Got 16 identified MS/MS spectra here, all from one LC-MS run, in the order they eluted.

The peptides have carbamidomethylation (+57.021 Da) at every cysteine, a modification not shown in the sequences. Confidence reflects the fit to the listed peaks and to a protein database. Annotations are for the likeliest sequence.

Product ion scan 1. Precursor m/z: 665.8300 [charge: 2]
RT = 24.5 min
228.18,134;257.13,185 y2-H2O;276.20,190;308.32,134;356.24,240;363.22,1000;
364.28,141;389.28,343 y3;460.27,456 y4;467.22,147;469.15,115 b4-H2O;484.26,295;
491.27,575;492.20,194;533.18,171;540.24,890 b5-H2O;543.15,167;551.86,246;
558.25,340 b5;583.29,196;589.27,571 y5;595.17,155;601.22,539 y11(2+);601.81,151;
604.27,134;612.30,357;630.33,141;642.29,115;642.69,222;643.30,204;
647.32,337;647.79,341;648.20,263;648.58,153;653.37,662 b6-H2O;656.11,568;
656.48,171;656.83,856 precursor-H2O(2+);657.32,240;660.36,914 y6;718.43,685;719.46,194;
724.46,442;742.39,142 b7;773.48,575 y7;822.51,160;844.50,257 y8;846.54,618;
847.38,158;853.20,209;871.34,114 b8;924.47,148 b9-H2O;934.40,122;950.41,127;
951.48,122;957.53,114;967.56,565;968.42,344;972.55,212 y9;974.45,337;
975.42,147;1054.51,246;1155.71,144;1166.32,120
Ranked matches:
1. ETQQALAEANQK - firm, 99%
Modified residues: none | Error: -5.3 ppm | Bond coverage: 8 of 11 | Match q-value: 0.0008 | Protein match: Methyl-accepting transducer domain-containing protein (AB1Y20_018746, A0AB34JTC4) | Position in protein: 272-283 | Order not shown by the fragments: T2-Q3, N10-K12

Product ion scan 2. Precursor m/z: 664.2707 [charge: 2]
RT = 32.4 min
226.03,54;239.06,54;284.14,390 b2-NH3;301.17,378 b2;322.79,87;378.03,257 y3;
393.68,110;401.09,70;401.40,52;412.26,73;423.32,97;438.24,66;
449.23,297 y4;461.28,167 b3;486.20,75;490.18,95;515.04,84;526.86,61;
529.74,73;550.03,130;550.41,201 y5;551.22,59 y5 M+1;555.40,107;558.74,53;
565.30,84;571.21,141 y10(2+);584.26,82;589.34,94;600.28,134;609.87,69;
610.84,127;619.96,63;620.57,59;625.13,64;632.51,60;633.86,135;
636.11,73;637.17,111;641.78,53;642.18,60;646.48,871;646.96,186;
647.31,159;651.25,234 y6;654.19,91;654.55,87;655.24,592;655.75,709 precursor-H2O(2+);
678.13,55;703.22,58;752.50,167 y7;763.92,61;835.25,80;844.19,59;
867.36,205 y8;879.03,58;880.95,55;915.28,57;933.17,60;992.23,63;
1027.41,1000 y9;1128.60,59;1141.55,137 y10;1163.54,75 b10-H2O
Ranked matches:
1. WNCDTTTACAK - firm, 99%
Modified residues: only the fixed ones | Error: -4.8 ppm | Bond coverage: 8 of 10 | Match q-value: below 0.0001 | Protein match: Dehydrogenase/reductase SDR family member 7B (AB1Y20_005996, A0AB34J2N6) | Position in protein: 40-50 | Order not shown by the fragments: C9-K11

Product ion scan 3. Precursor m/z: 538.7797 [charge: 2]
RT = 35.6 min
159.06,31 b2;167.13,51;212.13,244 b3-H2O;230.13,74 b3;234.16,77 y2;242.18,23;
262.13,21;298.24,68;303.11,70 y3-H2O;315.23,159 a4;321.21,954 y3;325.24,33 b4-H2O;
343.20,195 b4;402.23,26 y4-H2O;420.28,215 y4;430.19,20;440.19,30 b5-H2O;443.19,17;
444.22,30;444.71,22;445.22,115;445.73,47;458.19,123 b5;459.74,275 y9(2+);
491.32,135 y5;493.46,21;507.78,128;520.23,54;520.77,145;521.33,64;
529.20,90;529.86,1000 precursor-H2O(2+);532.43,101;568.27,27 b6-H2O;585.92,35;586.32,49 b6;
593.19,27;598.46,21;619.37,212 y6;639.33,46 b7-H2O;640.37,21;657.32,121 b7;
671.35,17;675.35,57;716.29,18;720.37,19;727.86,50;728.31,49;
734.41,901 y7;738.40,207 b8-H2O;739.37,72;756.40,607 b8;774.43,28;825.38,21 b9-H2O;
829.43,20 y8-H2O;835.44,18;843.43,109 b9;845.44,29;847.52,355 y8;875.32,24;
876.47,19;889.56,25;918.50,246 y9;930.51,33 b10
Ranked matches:
1. GTALDQAVSSK - firm, 99%
Modified residues: none | Error: -5.7 ppm | Bond coverage: 9 of 10 | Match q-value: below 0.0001 | Protein match: catechol O-methyltransferase (AB1Y20_015536, A0AB34JX18) | Position in protein: 88-98 | Order not shown by the fragments: G1-T2

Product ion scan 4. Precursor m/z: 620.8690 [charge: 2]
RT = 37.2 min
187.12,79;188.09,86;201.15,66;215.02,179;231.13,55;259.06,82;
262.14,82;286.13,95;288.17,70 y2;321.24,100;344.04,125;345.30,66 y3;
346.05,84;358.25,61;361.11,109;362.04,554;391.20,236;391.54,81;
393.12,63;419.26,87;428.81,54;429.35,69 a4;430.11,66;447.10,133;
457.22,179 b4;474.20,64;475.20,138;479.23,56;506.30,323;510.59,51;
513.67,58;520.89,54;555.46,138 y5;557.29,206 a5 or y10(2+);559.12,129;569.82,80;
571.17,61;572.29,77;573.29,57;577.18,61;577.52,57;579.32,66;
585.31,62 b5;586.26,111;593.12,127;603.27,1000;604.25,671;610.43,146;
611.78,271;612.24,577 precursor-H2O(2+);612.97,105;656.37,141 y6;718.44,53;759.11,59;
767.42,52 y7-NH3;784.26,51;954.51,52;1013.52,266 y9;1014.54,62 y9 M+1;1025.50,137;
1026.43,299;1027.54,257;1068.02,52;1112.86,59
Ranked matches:
1. KVTQQTPLGIR - firm, 99%
Modified residues: none | Error: -5.2 ppm | Bond coverage: 6 of 10 | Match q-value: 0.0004 | Protein match: Uncharacterized protein (AB1Y20_016604, A0AB34ID77) | Position in protein: 192-202 | Order not shown by the fragments: K1-V2, T3-Q4, P7-L8, I10-R11

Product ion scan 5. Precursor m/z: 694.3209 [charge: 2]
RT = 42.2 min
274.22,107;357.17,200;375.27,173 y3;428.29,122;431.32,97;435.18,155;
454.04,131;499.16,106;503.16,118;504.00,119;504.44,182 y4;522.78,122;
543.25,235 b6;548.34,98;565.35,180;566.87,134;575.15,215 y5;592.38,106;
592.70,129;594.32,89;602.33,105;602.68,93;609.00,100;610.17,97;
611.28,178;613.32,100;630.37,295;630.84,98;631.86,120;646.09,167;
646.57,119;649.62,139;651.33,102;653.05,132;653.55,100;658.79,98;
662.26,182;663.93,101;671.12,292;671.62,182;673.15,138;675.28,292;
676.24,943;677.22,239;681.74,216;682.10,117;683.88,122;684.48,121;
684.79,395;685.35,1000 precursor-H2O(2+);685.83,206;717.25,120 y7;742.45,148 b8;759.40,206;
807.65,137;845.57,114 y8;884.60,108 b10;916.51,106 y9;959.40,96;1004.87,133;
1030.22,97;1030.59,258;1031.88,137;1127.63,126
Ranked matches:
1. AEAEAAQAAAEAER - firm, 99%
Modified residues: none | Error: -7.4 ppm | Bond coverage: 7 of 13 | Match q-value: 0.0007 | Protein match: GYF domain-containing protein (AB1Y20_018188, A0AB34JR48) | Position in protein: 245-258 | Order not shown by the fragments: A1-A5, A12-R14

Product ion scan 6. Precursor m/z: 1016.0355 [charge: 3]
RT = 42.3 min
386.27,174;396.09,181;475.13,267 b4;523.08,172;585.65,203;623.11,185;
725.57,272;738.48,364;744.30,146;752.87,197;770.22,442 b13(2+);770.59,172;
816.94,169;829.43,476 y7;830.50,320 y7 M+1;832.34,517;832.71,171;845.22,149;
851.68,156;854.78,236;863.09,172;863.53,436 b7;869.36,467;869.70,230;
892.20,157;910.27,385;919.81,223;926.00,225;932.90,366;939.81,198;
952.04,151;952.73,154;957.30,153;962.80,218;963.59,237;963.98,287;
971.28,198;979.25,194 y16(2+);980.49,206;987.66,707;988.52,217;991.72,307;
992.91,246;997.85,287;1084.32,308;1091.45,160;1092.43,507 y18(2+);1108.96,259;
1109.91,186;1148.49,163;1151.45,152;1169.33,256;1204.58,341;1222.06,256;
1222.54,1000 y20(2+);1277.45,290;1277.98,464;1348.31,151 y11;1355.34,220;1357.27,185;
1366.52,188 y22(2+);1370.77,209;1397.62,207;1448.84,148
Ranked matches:
1. GEQCQPYPECSTTCDECDPSCSNHK - good, 90%
Modified residues: only the fixed ones | Error: -3.0 ppm | Bond coverage: 8 of 24 | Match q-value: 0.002 | Protein match: Sulfite exporter TauE/SafE (AB1Y20_001462, A0AB34KC38) | Position in protein: 111-135 | Order not shown by the fragments: G1-Q3, P6-Y7, P8-E9, C10-T13, D15-D18, P19-K25

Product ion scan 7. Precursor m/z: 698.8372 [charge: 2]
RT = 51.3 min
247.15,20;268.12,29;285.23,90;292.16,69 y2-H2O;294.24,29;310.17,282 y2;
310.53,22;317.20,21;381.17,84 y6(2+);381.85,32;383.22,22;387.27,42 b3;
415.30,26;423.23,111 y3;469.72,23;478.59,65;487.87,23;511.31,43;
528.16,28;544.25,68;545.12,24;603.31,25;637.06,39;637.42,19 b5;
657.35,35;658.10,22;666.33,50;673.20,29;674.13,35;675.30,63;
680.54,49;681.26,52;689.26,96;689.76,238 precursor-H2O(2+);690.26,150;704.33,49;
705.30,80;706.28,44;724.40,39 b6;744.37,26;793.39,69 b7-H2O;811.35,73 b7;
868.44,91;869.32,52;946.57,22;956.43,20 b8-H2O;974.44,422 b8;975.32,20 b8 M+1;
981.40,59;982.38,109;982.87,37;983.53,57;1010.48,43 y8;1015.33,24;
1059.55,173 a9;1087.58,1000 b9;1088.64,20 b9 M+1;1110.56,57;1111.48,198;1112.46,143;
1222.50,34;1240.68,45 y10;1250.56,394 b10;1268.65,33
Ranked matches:
1. RTESYSSYIYK - firm, 99%
Modified residues: none | Error: -5.1 ppm | Bond coverage: 8 of 10 | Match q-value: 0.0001 | Order not shown by the fragments: T2-E3, S4-Y5

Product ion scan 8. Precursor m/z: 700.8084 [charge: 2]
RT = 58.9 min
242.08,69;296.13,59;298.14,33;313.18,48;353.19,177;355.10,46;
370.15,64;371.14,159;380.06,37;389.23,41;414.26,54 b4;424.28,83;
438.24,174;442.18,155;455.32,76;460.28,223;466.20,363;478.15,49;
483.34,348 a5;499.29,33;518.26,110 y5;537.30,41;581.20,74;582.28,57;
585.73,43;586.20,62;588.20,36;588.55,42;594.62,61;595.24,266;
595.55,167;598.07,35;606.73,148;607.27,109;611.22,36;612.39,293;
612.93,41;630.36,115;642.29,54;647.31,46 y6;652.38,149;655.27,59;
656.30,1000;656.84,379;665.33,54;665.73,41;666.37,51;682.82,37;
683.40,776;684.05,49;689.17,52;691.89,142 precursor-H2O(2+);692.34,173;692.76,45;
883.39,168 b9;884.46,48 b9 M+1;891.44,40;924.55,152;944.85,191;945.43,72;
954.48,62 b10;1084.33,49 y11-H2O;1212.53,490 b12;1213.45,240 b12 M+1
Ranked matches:
1. LANDPADGEAEEVA - good, 90%
Modified residues: none | Error: -5.8 ppm | Bond coverage: 5 of 13 | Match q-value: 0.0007 | Protein match: Uncharacterized protein (AB1Y20_016408, A0AB34IF34) | Position in protein: 1107-1120 | Order not shown by the fragments: L1-D4, P5-G8, V13-A14

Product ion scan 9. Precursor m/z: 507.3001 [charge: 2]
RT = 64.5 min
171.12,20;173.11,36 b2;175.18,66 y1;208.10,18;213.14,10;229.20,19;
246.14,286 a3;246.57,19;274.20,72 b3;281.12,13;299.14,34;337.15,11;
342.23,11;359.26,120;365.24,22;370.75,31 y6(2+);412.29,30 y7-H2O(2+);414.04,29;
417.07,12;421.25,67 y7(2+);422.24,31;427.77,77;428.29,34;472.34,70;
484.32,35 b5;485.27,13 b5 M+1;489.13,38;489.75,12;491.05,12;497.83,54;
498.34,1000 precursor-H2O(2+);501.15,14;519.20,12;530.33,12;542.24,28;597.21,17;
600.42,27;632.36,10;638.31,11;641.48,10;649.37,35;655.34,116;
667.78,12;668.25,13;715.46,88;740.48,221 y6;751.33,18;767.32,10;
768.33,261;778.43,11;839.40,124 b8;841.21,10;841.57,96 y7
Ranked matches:
1. TATPLILER - firm, 98%
Modified residues: none | Error: -6.0 ppm | Bond coverage: 4 of 8 | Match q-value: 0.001 | Protein match: Myb-like domain-containing protein (AB1Y20_002753, A0AB34JCA4) | Position in protein: 13-21 | Order not shown by the fragments: T1-A2, P4-L5, I6-E8

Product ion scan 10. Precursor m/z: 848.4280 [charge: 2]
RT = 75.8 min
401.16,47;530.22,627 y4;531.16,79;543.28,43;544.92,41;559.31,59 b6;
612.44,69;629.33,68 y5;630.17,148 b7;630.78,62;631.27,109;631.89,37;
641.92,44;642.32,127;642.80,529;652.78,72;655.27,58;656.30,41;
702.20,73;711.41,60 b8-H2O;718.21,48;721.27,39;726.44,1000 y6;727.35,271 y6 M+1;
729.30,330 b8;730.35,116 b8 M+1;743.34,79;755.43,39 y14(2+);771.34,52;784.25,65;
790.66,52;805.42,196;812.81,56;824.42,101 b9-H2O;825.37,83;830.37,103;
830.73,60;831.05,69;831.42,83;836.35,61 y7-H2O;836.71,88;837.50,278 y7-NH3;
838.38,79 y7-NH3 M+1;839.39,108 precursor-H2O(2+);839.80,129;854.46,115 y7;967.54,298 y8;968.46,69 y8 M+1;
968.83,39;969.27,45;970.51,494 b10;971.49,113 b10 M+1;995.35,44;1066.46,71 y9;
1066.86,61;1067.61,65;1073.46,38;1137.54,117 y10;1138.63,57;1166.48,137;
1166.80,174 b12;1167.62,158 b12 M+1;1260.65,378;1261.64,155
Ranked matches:
1. ADDSAVAVLQPVPEER - firm, 99%
Modified residues: none | Error: -3.6 ppm | Bond coverage: 8 of 15 | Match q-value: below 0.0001 | Protein match: Carbohydrate kinase FGGY C-terminal domain-containing protein (AB1Y20_004797, A0AB34IXG6) | Position in protein: 372-387 | Order not shown by the fragments: A1-D2, D3-V6, P13-R16

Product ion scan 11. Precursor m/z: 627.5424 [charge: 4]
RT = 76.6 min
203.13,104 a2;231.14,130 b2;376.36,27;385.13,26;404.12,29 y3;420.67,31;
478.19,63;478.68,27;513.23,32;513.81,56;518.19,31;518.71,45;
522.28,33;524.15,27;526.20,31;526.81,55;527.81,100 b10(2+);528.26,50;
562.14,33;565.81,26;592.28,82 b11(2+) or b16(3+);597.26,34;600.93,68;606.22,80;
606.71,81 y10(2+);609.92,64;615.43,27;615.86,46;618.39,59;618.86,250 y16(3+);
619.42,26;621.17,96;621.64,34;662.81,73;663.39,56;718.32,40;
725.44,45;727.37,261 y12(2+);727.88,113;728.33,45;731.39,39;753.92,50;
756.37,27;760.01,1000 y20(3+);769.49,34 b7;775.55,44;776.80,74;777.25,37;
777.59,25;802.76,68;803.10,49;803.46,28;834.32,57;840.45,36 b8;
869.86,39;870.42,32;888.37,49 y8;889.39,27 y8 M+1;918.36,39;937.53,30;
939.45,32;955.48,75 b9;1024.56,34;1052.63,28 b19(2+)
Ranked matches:
1. TEGRPLDADVELWHGPDNTPCK - firm, 99%
Modified residues: only the fixed ones | Error: -5.7 ppm | Bond coverage: 9 of 21 | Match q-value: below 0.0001 | Order not shown by the fragments: T1-E2, G3-L6, E11-L12, W13-H14, G15-T19, P20-K22

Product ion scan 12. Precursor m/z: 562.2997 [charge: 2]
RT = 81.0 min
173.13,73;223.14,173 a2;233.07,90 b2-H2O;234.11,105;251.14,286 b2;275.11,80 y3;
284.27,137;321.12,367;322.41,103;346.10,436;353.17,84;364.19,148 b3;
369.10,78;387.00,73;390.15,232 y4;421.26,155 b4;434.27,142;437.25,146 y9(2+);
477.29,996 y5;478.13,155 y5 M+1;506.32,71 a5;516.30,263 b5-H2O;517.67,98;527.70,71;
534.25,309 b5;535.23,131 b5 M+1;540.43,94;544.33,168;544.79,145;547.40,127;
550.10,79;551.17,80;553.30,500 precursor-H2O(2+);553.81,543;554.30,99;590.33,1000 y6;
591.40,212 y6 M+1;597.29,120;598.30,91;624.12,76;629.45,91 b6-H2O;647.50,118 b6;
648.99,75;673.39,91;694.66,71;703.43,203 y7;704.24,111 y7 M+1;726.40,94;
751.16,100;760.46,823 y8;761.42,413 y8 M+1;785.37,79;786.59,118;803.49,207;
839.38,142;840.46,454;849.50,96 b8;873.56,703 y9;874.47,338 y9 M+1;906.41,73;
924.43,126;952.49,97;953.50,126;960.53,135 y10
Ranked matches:
1. YSIGLLSDAGK - firm, 99%
Modified residues: none | Error: -6.4 ppm | Bond coverage: 8 of 10 | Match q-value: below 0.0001 | Protein match: LOV domain-containing protein (AB1Y20_019288, A0AB34JU29) | Order not shown by the fragments: A9-K11

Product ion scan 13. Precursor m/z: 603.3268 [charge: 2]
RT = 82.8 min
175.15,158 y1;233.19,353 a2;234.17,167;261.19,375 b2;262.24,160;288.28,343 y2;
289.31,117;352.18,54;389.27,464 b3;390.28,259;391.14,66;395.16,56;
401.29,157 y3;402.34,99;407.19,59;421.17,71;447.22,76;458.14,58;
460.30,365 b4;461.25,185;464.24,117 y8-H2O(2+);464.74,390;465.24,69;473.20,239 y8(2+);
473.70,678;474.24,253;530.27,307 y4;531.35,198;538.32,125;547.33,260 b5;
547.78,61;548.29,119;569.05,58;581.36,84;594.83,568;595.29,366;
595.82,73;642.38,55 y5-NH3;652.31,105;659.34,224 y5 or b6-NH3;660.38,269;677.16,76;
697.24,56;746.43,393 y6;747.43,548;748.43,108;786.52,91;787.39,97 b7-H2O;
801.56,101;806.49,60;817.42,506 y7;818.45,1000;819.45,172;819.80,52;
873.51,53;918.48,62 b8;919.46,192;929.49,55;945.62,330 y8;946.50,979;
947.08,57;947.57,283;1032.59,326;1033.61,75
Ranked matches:
1. LFQASEELLR - firm, 99%
Modified residues: none | Error: -5.1 ppm | Bond coverage: 8 of 9 | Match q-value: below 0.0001 | Protein match: Nucleoside diphosphate kinase (AB1Y20_022217, A0AB34JIY9) | Position in protein: 79-88 | Order not shown by the fragments: L1-F2

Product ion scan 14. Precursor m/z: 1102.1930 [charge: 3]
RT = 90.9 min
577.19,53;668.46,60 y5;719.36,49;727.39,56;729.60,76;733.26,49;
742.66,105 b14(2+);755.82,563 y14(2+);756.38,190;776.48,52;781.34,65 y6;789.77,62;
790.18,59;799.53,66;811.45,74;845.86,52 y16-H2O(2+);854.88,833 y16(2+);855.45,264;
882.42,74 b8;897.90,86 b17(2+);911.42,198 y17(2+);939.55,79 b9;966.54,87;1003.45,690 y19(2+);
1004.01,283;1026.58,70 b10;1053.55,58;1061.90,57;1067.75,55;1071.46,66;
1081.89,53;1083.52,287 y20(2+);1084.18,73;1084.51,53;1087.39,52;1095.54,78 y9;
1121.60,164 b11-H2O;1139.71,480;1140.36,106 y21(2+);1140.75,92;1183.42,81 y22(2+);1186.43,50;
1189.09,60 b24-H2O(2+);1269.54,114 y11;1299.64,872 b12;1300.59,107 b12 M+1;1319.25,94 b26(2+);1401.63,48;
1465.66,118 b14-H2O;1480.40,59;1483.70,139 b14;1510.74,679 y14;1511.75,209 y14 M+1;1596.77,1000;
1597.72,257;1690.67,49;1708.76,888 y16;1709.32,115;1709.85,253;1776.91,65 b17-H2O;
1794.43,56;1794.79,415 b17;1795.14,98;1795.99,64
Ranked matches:
1. ILQGAHDFGSICPSLPTPGSSSGQEIQETYK - good, 90%
Modified residues: only the fixed ones | Error: -4.4 ppm | Bond coverage: 12 of 30 | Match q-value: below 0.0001 | Protein match: Uncharacterized protein (AB1Y20_012483, A0AB34ILI4) | Position in protein: 247-277 | Order not shown by the fragments: I1-F8, P13-S14, P16-T17, P18-S20, G23-E25, Q27-K31

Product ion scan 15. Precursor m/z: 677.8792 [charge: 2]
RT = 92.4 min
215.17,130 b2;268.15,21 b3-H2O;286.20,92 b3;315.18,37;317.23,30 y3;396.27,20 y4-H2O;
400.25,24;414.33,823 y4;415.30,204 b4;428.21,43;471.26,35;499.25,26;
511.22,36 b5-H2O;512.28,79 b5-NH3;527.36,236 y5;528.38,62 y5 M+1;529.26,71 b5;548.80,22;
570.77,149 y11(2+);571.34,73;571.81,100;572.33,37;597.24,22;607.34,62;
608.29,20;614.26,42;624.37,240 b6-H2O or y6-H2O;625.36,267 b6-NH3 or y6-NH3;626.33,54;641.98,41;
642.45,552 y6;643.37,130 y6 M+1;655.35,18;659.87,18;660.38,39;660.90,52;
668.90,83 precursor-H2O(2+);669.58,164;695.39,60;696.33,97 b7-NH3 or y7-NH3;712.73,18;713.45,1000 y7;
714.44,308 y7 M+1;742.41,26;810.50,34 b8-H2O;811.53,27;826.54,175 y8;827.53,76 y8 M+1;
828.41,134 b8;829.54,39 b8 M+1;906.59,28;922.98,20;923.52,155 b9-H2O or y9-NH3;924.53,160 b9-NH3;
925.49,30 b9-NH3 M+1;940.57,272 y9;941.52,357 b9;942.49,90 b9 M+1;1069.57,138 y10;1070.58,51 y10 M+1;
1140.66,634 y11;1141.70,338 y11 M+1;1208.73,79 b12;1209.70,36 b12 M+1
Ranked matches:
1. TIAENIADLPGLK - firm, 99%
Modified residues: none | Error: -4.8 ppm | Bond coverage: 10 of 12 | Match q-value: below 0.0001 | Protein match: dihydroxy-acid dehydratase (AB1Y20_002316, A0AB34J8S5) | Position in protein: 415-427 | Order not shown by the fragments: T1-I2, G11-L12

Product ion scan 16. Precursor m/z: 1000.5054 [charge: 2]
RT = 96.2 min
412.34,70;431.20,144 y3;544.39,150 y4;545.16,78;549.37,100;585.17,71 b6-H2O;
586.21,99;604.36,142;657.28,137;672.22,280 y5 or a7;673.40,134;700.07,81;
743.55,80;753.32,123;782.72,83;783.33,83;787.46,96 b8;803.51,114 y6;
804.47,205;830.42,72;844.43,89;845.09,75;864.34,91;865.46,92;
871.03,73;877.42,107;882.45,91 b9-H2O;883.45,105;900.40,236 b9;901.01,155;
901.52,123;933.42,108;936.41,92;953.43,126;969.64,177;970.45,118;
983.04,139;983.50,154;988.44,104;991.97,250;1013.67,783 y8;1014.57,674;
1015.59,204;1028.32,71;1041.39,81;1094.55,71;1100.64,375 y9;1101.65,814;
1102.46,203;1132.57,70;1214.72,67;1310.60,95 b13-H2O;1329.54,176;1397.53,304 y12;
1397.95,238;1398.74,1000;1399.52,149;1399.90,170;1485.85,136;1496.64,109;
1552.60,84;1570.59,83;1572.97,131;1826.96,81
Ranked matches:
1. EAIDSSPSLSPLMQLQQR - firm, 99%
Modified residues: none | Error: -4.1 ppm | Bond coverage: 7 of 17 | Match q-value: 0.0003 | Protein match: Eukaryotic translation initiation factor 3 subunit E (AB1Y20_020195, A0AB34JUI7) | Position in protein: 196-213 | Order not shown by the fragments: E1-S6, P7-S8, P11-L12, M13-Q14, Q16-R18

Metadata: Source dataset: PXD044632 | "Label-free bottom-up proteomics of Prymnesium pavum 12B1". In terms of species, the sample is from Prymnesium parvum. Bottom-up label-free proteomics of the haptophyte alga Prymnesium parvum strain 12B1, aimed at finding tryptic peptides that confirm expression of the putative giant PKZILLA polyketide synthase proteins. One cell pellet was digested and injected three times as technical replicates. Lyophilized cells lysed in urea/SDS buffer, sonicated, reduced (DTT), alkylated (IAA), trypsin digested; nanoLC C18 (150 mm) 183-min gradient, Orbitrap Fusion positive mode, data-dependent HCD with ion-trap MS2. The sample: strain: 12B1; material: lyophilized cell pellet; extract: tryptic peptides (urea/SDS lysate). Digestion enzyme: trypsin. The mass spectrometer used was Orbitrap Fusion, with CID as the fragmentation method. Fragments were measured at unit resolution, so match them within 0.5 m/z.